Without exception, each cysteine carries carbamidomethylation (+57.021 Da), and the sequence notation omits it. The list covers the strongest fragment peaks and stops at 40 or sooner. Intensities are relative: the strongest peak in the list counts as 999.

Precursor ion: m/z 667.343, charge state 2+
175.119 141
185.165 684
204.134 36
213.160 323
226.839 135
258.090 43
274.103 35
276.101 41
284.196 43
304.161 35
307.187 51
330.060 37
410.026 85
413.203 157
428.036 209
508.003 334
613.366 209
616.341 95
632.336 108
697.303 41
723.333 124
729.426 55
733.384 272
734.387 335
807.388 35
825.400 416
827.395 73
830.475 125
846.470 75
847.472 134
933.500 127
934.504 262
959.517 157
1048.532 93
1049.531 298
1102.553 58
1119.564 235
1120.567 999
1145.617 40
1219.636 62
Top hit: GMSVETIEAIQR, 0.90
Mods: none
Elemental formula: C55H96N16O20S
Monoisotopic mass: 1332.6708 Da
Intensity explained: 10%
Residues whose order the peaks leave open: G1-M2, E8-Q11
Fragment annotation: 959.517 y8, 175.119 y1, 830.475 y7, 616.341 y5, 729.426 y6, 258.090 b3-H2O, 276.101 b3, 1145.617 y10
Further peaks fit a co-eluting peptide: LVADSITSQLER, 2+, precursor 666.36. Ions: 213.160 b2, 284.196 b3, 304.161 y2, 632.336 y5, 733.384 y6, 846.470 y7, 933.500 y8, 1048.532 y9, 1119.564 y10

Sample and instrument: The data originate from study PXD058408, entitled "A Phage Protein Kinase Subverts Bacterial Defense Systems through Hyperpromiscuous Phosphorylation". The sample is from Escherichia coli. Recorded for this sample: material: cells. Protease: trypsin. Ions fragmented via HCD.